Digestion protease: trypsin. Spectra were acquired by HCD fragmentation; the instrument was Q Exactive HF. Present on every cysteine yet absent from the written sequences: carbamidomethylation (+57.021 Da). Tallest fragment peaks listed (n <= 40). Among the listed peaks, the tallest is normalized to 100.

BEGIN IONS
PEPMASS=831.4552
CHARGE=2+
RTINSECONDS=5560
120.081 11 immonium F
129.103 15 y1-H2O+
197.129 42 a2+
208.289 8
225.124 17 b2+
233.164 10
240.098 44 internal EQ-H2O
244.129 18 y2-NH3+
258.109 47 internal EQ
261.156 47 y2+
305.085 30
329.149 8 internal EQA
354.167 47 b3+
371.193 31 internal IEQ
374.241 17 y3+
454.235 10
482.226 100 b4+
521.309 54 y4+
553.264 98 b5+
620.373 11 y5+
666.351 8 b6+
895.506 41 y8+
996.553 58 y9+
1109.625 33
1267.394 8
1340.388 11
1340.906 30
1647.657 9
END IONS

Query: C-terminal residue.
Residue: lysine (K).

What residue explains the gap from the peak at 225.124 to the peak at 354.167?
Taking the difference yields 129.043, in agreement with glutamate (E), residue mass 129.043.

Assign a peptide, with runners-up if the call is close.
(pyro)-QIEQALTGFAVFLNK 0.99